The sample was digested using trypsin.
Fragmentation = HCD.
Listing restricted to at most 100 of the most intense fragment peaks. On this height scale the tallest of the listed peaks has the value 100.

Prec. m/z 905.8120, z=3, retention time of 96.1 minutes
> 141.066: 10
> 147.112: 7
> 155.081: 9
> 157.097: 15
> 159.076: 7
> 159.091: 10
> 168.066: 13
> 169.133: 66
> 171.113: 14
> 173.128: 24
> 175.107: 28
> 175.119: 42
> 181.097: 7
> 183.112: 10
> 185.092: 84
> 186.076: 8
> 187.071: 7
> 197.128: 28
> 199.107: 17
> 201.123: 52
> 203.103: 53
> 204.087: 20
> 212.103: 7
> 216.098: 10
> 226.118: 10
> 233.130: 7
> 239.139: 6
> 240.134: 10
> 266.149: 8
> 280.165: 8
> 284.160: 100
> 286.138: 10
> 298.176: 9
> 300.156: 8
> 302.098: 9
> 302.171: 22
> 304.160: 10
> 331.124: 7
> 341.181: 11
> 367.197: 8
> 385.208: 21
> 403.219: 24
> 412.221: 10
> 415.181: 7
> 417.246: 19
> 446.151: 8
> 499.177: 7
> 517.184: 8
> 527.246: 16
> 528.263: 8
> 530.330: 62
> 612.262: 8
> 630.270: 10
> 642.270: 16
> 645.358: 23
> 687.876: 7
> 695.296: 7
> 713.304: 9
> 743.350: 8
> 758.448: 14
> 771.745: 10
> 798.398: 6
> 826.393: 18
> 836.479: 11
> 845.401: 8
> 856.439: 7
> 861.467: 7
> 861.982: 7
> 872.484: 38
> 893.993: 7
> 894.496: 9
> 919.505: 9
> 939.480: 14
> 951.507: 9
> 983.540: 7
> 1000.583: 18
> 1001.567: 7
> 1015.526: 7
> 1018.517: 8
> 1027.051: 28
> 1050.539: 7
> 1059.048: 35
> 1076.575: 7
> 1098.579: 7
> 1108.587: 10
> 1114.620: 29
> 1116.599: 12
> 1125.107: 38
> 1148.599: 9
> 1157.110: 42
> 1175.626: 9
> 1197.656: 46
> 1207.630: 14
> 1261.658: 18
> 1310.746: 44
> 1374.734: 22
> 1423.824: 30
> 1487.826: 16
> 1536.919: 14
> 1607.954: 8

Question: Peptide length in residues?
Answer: It has 24 residues.

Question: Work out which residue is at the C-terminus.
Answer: It is arginine (R).

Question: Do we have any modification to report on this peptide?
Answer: Yes: oxidation on M15.

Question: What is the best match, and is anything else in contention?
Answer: TTVTPVSQDDALLLM[+15.9949]NKNIDILER
Confidence in the match: 99%

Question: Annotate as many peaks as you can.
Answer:
175.119 y1
304.160 y2
417.246 y3
530.330 y4
645.358 y5
758.448 y6
872.484 y7
1000.583 y8
1114.620 y9
1261.658 y10
1374.734 y11
687.876 y11++
1487.826 y12
836.479 y14++
893.993 y15++
951.507 y16++
1015.526 y17++
1059.048 y18++
1108.587 y19++
1157.110 y20++
1207.630 y21++
203.103 b2
302.171 b3
403.219 b4
983.540 y8-NH3
1197.656 y10-CH4SO
1310.746 y11-CH4SO
1423.824 y12-CH4SO
1536.919 y13-CH4SO
1607.954 y14-CH4SO
919.505 y16-CH4SO++
1027.051 y18-CH4SO++
1050.539 y18-NH3++
1125.107 y20-CH4SO++
1148.599 y20-NH3++
185.092 b2-H2O
284.160 b3-H2O
385.208 b4-H2O
175.107 a2
159.076 int. DA-CO
169.133 int. PV-CO
171.113 int. TP-CO
173.128 int. TV-CO
181.097 int. TP-H2O
183.112 int. TV-H2O
187.071 int. DA
197.128 int. PV
199.107 int. TP
201.123 int. TV
216.098 int. SQ
280.165 int. VTP-H2O
298.176 int. VTP
300.156 int. DAL
302.098 int. DDA
331.124 int. SQD
412.221 int. PVSQ
415.181 int. DDAL
446.151 int. SQDD
527.246 int. PVSQD
642.270 int. PVSQDD
894.496 y15++ M+1

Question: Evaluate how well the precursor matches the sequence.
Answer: The error is -0.7 ppm relative to the theoretical m/z of 905.8126.

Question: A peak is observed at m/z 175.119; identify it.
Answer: m/z 175.119 is due to y1, that is, the last residue (R), charge 1+.

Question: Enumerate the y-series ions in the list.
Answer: y1, y2, y3, y4, y5, y6, y7, y8, y9, y10, y11, y12, y14, y15, y16, y17, y18, y19, y20 and y21.